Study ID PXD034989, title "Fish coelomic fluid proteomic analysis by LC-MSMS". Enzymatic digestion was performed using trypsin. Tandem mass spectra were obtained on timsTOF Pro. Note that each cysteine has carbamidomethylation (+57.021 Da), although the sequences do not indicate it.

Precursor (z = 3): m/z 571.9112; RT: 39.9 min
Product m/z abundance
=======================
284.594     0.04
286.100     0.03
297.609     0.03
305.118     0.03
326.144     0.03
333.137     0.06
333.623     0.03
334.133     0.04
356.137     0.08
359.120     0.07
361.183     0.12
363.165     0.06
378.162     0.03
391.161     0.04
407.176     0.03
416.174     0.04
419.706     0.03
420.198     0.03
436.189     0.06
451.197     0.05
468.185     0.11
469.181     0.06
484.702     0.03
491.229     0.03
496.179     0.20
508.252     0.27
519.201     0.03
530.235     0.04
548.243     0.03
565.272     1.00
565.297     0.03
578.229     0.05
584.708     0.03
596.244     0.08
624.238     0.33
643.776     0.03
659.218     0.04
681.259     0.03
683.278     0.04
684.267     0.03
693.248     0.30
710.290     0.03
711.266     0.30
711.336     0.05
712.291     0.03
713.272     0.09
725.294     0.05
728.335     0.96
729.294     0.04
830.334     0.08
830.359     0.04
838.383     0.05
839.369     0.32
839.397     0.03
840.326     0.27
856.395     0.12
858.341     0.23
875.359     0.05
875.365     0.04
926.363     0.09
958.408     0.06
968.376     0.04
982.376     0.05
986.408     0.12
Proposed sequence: DDQHQSFQYGFGER 99%
Precursor error: -3.6 ppm; Matched intensity: 70%; Backbone bonds with an ion: 9 of 13; Order taken from the database: D1-Q3, G12-R14
Fragment ions: 356.14 b6²⁺ | 359.12 b3 | 361.18 y3 | 363.17 internal QSF | 391.16 internal GFGE | 468.19 a4 | 484.70 b8-H2O²⁺ | 491.23 y4-NH3 | 496.18 b4 | 508.25 y4 | 548.24 y5-NH3 | 565.27 y5 | 596.24 a5 | 624.24 b5 | 683.28 a6 | 711.27 b6 | 728.34 y6 | 838.38 y7-H2O | 839.37 y7-NH3 | 840.33 b7-H2O | 856.40 y7 | 858.34 b7 | 968.38 b8-H2O